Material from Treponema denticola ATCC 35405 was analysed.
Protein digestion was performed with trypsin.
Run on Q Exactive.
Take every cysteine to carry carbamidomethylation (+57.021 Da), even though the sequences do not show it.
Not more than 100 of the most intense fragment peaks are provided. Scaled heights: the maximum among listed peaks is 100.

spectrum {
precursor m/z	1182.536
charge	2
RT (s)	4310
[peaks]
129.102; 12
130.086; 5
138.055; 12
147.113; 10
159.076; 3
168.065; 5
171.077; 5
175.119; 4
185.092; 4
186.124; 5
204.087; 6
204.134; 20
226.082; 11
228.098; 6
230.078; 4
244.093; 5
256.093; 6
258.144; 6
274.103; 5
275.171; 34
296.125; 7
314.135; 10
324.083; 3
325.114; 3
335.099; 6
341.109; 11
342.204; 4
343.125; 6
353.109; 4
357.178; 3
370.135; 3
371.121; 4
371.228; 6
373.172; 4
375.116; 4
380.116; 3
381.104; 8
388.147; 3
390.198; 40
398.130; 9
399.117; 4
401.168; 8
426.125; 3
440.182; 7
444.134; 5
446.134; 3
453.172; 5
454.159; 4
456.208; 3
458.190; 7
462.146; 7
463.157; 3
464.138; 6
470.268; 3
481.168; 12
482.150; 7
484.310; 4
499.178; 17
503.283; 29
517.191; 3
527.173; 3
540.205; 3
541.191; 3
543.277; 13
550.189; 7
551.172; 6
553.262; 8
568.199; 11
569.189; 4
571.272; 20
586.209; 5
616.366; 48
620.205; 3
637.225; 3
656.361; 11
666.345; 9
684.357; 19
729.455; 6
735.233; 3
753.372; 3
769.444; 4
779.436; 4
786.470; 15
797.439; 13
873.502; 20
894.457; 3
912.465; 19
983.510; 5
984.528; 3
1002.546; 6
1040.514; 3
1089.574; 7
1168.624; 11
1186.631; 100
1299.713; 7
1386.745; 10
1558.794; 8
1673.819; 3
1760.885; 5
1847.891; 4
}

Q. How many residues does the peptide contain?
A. The peptide has 24 residues.

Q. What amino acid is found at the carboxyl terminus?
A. K, lysine.

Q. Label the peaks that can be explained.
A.
147.11 y1 +K
204.13 y2 +G
275.17 y3 +A
390.20 y4 +D
503.28 y5 +L
616.37 y6 +L
729.46 y7 +I
786.47 y8 +G
873.50 y9 +S
1002.55 y10 +E
1089.57 y11 +S
1186.63 y12 +P
1299.71 y13 +L
1386.75 y14 +S
1558.79 y16 +GD
1673.82 y17 +D
1847.89 y19 +SS
244.09 b2 +EN
517.19 b5 +DGT
129.10 y1-H2O
130.09 y1-NH3
186.12 y2-H2O
258.14 y3-NH3
373.17 y4-NH3
769.44 y8-NH3
984.53 y10-H2O
1168.62 y12-H2O
226.08 b2-H2O
341.11 b3-H2O
398.13 b4-H2O
399.12 b4-NH3
499.18 b5-H2O
586.21 b6-H2O
159.08 int GT
185.09 int PS
230.08 int ND
256.09 int DGT-H2O
274.10 int DGT
296.13 int PSE-H2O
314.14 int PSE
342.20 int LLD
357.18 int LDAG
371.23 int SGIL
375.12 int SDGD
388.15 int NDGT
401.17 int PSES
458.19 int PSESG
571.27 int PSESGI

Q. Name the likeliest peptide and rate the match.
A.
1. ENDGTSSDGDSLPSESGILLDAGK, 0.99

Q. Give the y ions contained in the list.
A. y1, y2, y3, y4, y5, y6, y7, y8, y9, y10, y11, y12, y13, y14, y16, y17 and y19.

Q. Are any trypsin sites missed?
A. No missed sites.

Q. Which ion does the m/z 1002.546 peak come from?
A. m/z 1002.546 is labelled y10, which refers to the last 10 residues (ESGILLDAGK), charge 1+.

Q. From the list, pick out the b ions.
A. b2 and b5.